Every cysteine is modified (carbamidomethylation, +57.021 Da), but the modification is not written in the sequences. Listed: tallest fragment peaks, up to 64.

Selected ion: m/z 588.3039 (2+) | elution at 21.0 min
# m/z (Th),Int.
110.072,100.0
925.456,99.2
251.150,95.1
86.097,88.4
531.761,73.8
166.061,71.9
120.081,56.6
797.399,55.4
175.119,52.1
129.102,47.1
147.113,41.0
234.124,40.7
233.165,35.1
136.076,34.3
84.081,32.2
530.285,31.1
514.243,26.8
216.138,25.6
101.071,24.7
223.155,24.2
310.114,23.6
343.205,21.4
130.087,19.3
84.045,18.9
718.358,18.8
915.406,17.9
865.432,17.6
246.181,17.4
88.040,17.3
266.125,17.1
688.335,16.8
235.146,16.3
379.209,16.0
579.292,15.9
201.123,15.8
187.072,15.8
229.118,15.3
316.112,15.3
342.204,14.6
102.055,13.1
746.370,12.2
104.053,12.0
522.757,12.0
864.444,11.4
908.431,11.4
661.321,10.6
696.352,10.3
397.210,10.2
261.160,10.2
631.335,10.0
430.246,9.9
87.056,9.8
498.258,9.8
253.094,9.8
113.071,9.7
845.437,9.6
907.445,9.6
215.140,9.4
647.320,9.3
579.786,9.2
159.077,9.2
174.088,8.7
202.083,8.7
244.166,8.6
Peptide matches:
1) IHQTCTIFR (confident, 99%)
Molecular formula: C51H82N16O14S
Error: +1.3 ppm
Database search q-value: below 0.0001
Protein's organism: Giardia duodenalis
Observed mass: 1174.593 Da
Order taken from the database: C5-F8
Peaks accounted for: 175.119 [y1], 696.352 [y5], 797.399 [y6], 925.456 [y7], 531.761 [y8(2+)], 251.150 [b2], 379.209 [b3], 907.445 [y7-18], 908.431 [y7-17], 522.757 [y8-18(2+)], 223.155 [a2], 579.786 [precursor-17(2+)], 215.140 [TI internal], 233.165 [IF-28 internal], 261.160 [IF internal], 266.125 [HQ internal], 84.045 [immonium Q-17], 86.097 [immonium L/I], 101.071 [immonium Q], 110.072 [immonium H], 120.081 [immonium F]

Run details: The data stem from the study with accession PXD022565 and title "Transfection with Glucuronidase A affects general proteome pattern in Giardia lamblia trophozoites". Organism(s): Giardia duodenalis assemblage B. Sample conditions: strain: WBC6; material: trophozoites; genotype: wild type (untransfected); medium: modified TYI-S-33. Protein digestion was performed with trypsin. The spectra come from Q Exactive HF, and fragmentation was by HCD.